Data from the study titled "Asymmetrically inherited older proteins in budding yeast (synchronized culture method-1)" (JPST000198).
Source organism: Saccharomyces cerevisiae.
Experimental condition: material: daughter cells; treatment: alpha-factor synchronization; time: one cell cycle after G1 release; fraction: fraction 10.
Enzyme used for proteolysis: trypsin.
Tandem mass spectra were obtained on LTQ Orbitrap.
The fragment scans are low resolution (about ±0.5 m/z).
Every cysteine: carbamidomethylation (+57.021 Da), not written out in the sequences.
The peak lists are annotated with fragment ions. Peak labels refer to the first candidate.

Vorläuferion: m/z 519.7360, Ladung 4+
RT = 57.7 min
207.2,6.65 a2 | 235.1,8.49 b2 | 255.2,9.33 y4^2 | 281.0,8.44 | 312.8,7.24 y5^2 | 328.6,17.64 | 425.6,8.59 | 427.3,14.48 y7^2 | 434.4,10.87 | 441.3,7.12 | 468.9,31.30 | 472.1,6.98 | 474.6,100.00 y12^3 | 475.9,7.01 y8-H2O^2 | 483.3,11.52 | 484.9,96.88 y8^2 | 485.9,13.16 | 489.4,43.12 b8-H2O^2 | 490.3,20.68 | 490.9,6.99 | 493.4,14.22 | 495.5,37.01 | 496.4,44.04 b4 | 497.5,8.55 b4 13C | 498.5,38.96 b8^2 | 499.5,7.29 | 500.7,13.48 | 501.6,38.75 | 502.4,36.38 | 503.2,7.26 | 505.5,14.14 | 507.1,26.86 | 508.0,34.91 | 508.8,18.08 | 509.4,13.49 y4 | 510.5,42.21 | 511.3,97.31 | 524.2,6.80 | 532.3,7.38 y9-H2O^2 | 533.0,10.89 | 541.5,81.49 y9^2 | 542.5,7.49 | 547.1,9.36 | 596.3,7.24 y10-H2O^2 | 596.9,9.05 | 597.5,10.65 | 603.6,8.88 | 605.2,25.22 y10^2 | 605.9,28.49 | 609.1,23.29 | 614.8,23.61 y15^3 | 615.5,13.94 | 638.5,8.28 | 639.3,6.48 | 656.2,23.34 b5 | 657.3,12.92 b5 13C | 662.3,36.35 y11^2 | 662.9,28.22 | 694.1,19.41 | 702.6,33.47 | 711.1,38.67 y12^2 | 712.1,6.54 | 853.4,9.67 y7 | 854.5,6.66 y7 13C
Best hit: FSFNCPNQIDNDDPHKK - 0.99
Modified residues: only the fixed ones
Monoisotopic mass: 2074.9167 Da
Mass error: -0.9 ppm
Intensity explained: 47%
Organism: Saccharomyces cerevisiae
Neutral mass: 2074.915 Da
Order not shown by the fragments: F1-S2, F3-N4, N11-D12, P14-K17